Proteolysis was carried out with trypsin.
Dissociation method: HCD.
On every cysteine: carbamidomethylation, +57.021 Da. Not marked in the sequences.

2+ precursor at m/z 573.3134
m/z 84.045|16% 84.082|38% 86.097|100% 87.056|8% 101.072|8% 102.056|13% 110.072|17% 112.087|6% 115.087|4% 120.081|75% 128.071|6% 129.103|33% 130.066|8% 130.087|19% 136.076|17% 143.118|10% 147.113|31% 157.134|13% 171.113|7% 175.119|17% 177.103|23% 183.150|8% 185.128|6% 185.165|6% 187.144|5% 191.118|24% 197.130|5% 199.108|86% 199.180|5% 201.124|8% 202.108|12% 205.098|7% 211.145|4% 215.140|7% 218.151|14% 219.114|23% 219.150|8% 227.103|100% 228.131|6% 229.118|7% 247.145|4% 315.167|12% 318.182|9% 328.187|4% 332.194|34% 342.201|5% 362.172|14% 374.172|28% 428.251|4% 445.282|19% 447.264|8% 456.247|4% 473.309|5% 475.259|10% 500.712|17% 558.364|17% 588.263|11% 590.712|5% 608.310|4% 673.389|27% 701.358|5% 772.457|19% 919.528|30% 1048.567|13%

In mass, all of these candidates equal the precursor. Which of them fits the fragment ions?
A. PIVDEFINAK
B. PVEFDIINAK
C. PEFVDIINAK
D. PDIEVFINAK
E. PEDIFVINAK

C

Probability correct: 99%
Annotated peaks: 84.045 is immonium E-H2O, 84.082 is immonium K-NH3, 86.097 is immonium L/I, 87.056 is immonium N, 102.056 is immonium E, 120.081 is immonium F, 129.103 is y1-H2O, 130.087 is y1-NH3, 147.113 is y1, 199.108 is a2, 201.124 is y2-NH3, 218.151 is y2, 219.150 is internal FV-CO, 227.103 is b2, 229.118 is internal DI, 247.145 is internal FV, 315.167 is y3-NH3, 328.187 is internal VDI, 332.194 is y3, 342.201 is internal DII, 362.172 is internal FVD, 374.172 is b3, 428.251 is y4-NH3, 445.282 is y4, 456.247 is internal DIIN, 475.259 is internal FVDI, 558.364 is y5, 588.263 is b5, 673.389 is y6, 701.358 is b6, 772.457 is y7, 919.528 is y8, 1048.567 is y9